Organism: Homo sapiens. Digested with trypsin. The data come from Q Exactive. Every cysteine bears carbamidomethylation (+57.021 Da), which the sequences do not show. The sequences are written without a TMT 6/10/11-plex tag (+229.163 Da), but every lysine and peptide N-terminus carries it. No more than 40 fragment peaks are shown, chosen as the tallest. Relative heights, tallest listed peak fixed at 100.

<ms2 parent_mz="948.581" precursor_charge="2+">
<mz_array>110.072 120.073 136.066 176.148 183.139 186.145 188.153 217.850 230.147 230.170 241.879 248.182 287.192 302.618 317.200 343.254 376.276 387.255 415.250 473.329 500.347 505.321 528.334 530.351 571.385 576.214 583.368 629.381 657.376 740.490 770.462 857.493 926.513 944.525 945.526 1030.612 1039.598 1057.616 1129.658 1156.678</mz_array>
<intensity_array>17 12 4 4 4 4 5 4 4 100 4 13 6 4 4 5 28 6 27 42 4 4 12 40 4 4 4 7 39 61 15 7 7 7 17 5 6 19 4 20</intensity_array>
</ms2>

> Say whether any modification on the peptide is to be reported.
No, none.

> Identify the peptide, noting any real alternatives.
* GQLEISSLVPLGPK - confident

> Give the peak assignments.
intact tag 230.17; b1 287.19; y1 376.28; a2 387.26; b2 415.25; y2 473.33; b3 528.33; y3 530.35; a4 629.38; b4 657.38; y5 740.49; b5 770.46; b6 857.49; b7-H2O 926.51; b7 944.53; b8-H2O 1039.60; b8 1057.62; b9 1156.68

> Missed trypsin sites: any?
There are none.

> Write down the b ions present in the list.
b1, b2, b3, b4, b5, b6, b7, b8 and b9.

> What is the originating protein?
Rho guanine nucleotide exchange factor 10-like protein (ARHGEF10L, Q9HCE6), residues 583 to 596.